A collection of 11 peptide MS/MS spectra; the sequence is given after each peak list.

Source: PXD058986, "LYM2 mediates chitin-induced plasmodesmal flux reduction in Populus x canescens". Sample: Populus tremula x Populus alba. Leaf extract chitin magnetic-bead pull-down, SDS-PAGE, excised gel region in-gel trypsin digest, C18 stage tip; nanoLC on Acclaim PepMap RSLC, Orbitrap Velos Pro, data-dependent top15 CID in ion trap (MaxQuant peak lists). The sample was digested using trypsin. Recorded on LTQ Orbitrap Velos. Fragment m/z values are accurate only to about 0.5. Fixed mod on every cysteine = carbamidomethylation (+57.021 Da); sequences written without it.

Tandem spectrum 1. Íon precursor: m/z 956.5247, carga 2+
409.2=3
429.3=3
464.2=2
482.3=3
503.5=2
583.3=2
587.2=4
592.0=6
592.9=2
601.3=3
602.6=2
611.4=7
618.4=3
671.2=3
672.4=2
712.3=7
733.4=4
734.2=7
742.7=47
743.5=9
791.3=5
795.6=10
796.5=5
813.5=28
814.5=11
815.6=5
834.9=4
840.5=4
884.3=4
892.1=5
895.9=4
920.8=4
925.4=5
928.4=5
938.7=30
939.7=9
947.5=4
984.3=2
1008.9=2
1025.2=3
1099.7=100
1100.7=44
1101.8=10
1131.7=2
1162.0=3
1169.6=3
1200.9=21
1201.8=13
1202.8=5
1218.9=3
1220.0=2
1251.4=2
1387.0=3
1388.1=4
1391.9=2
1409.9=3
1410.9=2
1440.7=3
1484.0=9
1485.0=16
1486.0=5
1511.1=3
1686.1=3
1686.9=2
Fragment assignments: y5 = 503.5; y6 = 602.6; y11 = 1099.7; y12 = 1200.9; y13 = 1387.0; y14 = 1484.0; y14++ = 742.7; y16 = 1686.1; b4 = 429.3; b6 = 712.3; b7 = 813.5; b13 = 1409.9; b7-H2O = 795.6; b13-H2O = 1391.9; a11 = 1169.6; b7-H2O isotope = 796.5; b7 isotope = 814.5; y11 isotope = 1100.7; y12 isotope = 1201.8; b13 isotope = 1410.9; y16 isotope = 1686.9
Rank 1: LLSDPWTPETGLVTAALK
How sure: 0.90
Also possible: n/a
Modifications: none
Calculated mass: 1911.0353 Da

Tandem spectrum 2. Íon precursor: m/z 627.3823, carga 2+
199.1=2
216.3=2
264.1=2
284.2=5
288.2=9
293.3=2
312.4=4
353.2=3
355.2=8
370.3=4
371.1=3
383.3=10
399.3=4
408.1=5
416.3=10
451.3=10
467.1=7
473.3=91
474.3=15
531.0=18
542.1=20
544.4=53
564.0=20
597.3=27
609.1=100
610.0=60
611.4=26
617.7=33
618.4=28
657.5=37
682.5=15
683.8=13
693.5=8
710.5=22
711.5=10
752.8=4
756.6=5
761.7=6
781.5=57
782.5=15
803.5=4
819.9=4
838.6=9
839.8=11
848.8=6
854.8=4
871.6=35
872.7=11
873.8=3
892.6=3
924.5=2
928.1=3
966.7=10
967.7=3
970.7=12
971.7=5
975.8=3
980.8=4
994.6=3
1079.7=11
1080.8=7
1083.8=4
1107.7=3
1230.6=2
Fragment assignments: y2 = 288.2; y3 = 416.3; y4 = 473.3; y5 = 544.4; y6 = 657.5; y7 = 756.6; y8 = 871.6; y9 = 970.7; y10 = 1083.8; b3 = 284.2; b4 = 383.3; b7 = 710.5; b8 = 781.5; b9 = 838.6; b10 = 966.7; b11 = 1079.7; y3-NH3 = 399.3; b7-NH3 = 693.5; prec-H2O++ = 618.4; y4 isotope = 474.3; b7 isotope = 711.5; b8 isotope = 782.5; y8 isotope = 872.7; b10 isotope = 967.7; y9 isotope = 971.7; b11 isotope = 1080.8
Rank 1: VALVDVLAGQIR
How sure: 0.99
Also possible: n/a
Modifications: none
Calculated mass: 1252.7503 Da

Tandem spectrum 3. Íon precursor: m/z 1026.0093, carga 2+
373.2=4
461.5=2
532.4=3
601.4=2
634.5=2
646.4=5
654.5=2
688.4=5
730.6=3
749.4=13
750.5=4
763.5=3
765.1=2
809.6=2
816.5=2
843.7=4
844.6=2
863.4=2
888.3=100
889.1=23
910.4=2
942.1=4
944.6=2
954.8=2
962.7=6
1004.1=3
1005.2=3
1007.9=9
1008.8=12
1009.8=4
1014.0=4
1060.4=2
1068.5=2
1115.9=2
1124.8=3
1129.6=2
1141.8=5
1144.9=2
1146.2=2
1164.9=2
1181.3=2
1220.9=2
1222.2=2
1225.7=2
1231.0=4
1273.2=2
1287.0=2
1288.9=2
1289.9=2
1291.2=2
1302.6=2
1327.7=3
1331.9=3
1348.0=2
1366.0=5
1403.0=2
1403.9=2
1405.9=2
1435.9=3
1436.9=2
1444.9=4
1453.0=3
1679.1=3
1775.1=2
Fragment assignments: y3 = 373.2; y6 = 646.4; y8 = 816.5; y11 = 1141.8; y12 = 1288.9; y13 = 1435.9; y17++ = 888.3; b7 = 763.5; b13 = 1405.9; b16 = 1679.1; y11-NH3 = 1124.8; b9-H2O = 1007.9; y10-H2O or b9-NH3 = 1008.8; y12 isotope = 1289.9; y13 isotope = 1436.9
Rank 1: LYPGGQFFDPLGLASDPEK
How sure: 0.90
Also possible: n/a
Modifications: none
Calculated mass: 2050.0048 Da

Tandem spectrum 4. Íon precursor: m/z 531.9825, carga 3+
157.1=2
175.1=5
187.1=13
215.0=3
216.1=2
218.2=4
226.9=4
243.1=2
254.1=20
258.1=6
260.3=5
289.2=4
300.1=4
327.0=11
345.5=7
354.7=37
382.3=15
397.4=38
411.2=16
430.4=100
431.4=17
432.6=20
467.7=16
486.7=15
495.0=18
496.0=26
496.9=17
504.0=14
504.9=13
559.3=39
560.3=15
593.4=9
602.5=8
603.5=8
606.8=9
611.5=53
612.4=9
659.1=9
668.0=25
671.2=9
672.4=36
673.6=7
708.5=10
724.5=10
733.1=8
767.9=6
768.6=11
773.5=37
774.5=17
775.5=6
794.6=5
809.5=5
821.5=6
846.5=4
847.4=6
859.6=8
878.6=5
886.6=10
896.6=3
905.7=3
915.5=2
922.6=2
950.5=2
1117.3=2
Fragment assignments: y2 = 260.3; y3++ = 187.1; y5 = 559.3; y6 = 672.4; y7 = 773.5; y8 = 886.6; y12++ = 606.8; y13++ = 671.2; b2 = 254.1; b3 = 382.3; b6 = 593.4; b7 = 708.5; b7++ = 354.7; b8 = 821.5; b8++ = 411.2; b9 = 922.6; b12++ = 611.5; b13++ = 668.0; b14++ = 724.5; y5 isotope = 560.3; y6 isotope = 673.6; y7 isotope = 774.5
Rank 1: RPKPGGDITLGELLK
How sure: 0.99
Also possible: n/a
Modifications: none
Calculated mass: 1592.9250 Da

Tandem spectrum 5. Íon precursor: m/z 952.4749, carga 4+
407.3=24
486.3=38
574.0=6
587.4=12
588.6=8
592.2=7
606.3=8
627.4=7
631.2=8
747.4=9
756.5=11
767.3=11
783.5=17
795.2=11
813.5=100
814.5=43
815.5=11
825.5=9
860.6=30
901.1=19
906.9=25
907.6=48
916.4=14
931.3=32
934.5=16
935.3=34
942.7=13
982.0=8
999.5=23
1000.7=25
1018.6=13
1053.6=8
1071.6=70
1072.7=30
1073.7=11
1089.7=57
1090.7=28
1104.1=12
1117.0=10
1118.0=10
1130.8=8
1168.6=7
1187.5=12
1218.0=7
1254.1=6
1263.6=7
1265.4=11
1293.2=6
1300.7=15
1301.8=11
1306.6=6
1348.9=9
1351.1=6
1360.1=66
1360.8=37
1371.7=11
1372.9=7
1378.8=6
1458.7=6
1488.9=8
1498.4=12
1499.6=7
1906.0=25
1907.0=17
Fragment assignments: y4 = 486.3; y5 = 587.4; y7 = 813.5; y7++ = 407.3; y9 = 999.5; y10++ = 574.0; y11++ = 631.2; y15++ = 795.2; y18 = 1906.0; y19++ = 982.0; y26++ = 1360.1; b7 = 747.4; b8 = 860.6; b10 = 1018.6; b11 = 1089.7; b10-H2O = 1000.7; b11-H2O = 1071.6; b12-H2O = 1168.6; b26-H2O++ = 1265.4; b30-H2O++ = 1488.9; b19-H2O++ or y8 = 942.7; y7 isotope = 814.5; b11-H2O isotope = 1072.7; b11 isotope = 1090.7; y18 isotope = 1907.0
Rank 1: GLIQATYLASAPPSM[+15.9949]DVLGETSGIASNFGEPETPTLR
How sure: 0.90
Also possible: n/a
Modifications: oxidation on M15
Calculated mass: 3805.8720 Da

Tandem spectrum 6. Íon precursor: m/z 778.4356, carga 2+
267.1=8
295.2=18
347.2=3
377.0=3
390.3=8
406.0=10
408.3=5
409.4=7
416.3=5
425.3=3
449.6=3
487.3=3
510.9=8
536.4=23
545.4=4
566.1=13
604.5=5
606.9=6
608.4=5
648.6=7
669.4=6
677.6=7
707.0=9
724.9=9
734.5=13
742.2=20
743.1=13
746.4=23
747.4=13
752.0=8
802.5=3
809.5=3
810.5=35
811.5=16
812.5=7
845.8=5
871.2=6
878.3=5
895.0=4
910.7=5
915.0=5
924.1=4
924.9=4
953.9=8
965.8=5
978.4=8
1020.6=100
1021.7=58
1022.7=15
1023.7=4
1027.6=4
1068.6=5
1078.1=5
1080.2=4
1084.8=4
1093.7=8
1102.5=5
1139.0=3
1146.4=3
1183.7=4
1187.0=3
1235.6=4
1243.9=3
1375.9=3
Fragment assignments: y4 = 416.3; y5 = 545.4; y8 = 810.5; y8++ = 406.0; y10 = 1020.6; y10++ = 510.9; b2 = 295.2; b3 = 408.3; b4 = 536.4; b6 = 746.4; y11-H2O++ = 566.1; y12-H2O = 1243.9; b3-H2O = 390.3; a11 = 1183.7; b6 isotope = 747.4; y8 isotope = 811.5; y10 isotope = 1021.7
Rank 1: FFLQPLPPAEAAVR
How sure: 0.90
Also possible: n/a
Modifications: none
Calculated mass: 1554.8558 Da

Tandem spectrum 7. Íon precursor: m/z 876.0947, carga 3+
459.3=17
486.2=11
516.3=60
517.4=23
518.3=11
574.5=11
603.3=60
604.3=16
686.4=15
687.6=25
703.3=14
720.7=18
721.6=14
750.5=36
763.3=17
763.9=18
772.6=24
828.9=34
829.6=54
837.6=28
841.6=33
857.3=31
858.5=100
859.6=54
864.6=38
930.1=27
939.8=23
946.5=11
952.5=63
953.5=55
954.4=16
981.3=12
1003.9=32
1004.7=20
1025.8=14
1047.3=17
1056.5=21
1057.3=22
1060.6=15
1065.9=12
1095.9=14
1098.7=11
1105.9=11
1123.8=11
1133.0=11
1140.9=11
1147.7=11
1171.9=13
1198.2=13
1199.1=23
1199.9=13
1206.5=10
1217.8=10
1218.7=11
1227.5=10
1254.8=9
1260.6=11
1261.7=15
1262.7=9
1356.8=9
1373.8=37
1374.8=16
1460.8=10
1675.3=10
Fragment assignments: y5 = 459.3; y6 = 516.3; y7 = 603.3; y8 = 750.5; y9 = 837.6; y10 = 952.5; b7 = 703.3; b9 = 946.5; b10 = 1060.6; b11 = 1147.7; b12 = 1260.6; b13 = 1373.8; b13++ = 687.6; b14 = 1460.8; b24++ = 1198.2; b7-NH3 = 686.4; b15-H2O++ = 772.6; b16-H2O++ = 828.9; b18-H2O++ = 930.1; b25-H2O++ = 1217.8; y6 isotope = 517.4; y7 isotope = 604.3; b13 isotope = 1374.8
Rank 1: EAFAGNLDQNSLLSTLDSFSGGGIGR
How sure: 0.99
Also possible: n/a
Modifications: none
Calculated mass: 2625.2671 Da

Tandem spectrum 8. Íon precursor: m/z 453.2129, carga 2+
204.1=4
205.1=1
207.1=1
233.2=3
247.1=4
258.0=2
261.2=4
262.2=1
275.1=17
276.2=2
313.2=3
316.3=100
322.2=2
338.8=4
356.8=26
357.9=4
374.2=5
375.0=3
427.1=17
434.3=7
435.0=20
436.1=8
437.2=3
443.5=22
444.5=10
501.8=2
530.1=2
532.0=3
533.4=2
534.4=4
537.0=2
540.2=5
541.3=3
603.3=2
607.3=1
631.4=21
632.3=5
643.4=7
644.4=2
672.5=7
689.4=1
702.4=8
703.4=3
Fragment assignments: y2 = 204.1; y4 = 374.2; y5 = 534.4; y6++ = 316.3; b4 = 532.0; b6 = 702.4; a2 = 247.1; b2 or y3 = 275.1; y6 or b5 = 631.4; b6 isotope = 703.4
Rank 1: [-17.0265]-QYPCVAGK
How sure: 0.99
Also possible: n/a
Modifications: cyclisation to pyroglutamate on the N-terminus
Calculated mass: 904.4113 Da

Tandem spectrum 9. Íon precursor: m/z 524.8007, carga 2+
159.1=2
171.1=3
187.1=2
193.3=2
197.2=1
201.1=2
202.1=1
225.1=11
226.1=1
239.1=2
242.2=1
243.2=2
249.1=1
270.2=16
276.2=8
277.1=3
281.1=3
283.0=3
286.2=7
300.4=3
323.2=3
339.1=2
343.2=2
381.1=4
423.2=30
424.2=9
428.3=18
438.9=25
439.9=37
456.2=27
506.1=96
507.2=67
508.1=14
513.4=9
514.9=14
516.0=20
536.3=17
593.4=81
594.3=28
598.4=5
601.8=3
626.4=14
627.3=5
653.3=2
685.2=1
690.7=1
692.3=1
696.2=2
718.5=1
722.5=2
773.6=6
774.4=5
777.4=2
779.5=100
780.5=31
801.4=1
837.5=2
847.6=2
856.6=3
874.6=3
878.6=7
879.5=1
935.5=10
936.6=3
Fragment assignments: y2 = 276.2; y3 = 423.2; y4 = 536.3; y5 = 593.4; y6 = 779.5; y7 = 878.6; y7++ = 439.9; y8 = 935.5; b2 = 171.1; b3 = 270.2; b4 = 456.2; b5 = 513.4; b6 = 626.4; b8 = 874.6; b8-H2O = 856.6; a4 = 428.3; a6 = 598.4; prec-H2O++ = 516.0; immonium W = 159.1; y3 isotope = 424.2; y5 isotope = 594.3; b6 isotope = 627.3; y6 isotope = 780.5; y7 isotope = 879.5; y8 isotope = 936.6
Rank 1: LGVWGLFTR
How sure: 0.99
Also possible: n/a
Modifications: none
Calculated mass: 1047.5866 Da

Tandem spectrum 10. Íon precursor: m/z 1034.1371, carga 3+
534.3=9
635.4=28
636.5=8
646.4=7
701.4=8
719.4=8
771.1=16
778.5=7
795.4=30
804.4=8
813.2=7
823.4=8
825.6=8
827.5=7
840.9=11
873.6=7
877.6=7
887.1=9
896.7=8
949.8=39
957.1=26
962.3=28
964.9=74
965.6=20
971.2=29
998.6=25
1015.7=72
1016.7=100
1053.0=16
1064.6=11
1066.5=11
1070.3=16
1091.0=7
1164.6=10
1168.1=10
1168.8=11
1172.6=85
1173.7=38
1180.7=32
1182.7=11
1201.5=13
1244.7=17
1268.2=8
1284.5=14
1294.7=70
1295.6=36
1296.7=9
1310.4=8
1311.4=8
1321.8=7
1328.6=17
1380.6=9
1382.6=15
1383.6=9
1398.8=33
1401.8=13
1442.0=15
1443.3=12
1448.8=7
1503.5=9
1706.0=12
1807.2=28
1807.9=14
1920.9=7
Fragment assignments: y5 = 534.3; y7 = 719.4; y9 = 962.3; y11 = 1172.6; y14 = 1401.8; y18 = 1807.2; y19 = 1920.9; b7 = 795.4; b8 = 896.7; b11 = 1180.7; b12 = 1294.7; b19++ = 964.9; b21++ = 1070.3; b25++ = 1284.5; b28++ = 1442.0; y7-H2O = 701.4; b7-NH3 = 778.5; b23-H2O++ = 1182.7; y11 isotope = 1173.7; b12 isotope = 1295.6
Rank 1: HESQPSETGVQNPPPNSAAPLNENADLSEA
How sure: 0.90
Also possible: n/a
Modifications: none
Calculated mass: 3099.4017 Da

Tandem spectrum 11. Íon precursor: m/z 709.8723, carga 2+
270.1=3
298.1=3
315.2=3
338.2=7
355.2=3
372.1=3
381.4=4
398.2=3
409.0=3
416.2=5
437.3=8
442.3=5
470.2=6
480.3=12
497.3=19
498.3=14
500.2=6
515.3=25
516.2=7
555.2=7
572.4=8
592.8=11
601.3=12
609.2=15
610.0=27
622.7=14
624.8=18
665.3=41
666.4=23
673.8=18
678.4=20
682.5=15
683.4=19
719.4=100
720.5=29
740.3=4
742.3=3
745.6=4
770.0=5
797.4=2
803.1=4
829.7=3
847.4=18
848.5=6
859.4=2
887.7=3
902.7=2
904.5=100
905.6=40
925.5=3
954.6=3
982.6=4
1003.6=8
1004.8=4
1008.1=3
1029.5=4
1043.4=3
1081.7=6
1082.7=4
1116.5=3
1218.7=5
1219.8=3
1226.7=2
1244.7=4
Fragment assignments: y2 = 338.2; y3 = 437.3; y6 = 719.4; y7 = 847.4; y8 = 904.5; y9 = 1003.6; y11 = 1218.7; y11++ = 610.0; b4 = 416.2; b5 = 515.3; b6 = 572.4; b8 = 797.4; b10 = 982.6; b11 = 1081.7; b12 = 1244.7; b4-H2O = 398.2; b5-H2O = 497.3; b7-H2O = 682.5; b7-NH3 = 683.4; b12-H2O = 1226.7; a10 = 954.6; b5 isotope = 516.2; y6 isotope = 720.5; y7 isotope = 848.5; y8 isotope = 905.6; y9 isotope = 1004.8; b11 isotope = 1082.7; y11 isotope = 1219.8
Rank 1: TVTNVGQPNAVYR
How sure: 0.99
Also possible: n/a
Modifications: none
Calculated mass: 1417.7314 Da